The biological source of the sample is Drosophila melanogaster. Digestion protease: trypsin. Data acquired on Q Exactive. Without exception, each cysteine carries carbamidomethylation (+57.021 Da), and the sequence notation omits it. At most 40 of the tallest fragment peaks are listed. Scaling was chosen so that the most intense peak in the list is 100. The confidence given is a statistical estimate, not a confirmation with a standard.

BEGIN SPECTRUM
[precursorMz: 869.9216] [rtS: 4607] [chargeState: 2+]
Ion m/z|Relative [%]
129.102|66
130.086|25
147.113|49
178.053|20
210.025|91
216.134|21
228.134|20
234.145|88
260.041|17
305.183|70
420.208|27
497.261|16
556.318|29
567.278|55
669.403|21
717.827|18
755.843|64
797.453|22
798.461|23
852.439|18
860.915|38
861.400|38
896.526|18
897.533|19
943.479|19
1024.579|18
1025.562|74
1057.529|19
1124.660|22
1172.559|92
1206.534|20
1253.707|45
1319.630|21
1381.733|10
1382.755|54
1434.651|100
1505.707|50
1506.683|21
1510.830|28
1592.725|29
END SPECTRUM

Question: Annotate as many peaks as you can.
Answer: y1-H2O (129.102); y1-NH3 (130.086); y1 (147.113); y2-H2O (216.134); internal LN (228.134); y2 (234.145); y3 (305.183); y4 (420.208); y5 (567.278); b12²⁺ (717.827); precursor-H2O²⁺ (860.915); precursor-NH3²⁺ (861.400); b8 (943.479); b9 (1057.529); b10 (1172.559); b11 (1319.630); b12 (1434.651); b13 (1505.707); b14 (1592.725)

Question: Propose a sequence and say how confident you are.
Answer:
  LDETNRTLNDFDASK (confidence 0.90)

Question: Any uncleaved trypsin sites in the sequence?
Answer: missed=1; after R6.

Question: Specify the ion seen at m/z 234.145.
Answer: The ion at m/z 234.145 is y2, corresponding to the last 2 residues (SK), charge 1+.

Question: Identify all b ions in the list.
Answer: b8, b9, b10, b11, b12, b13 and b14.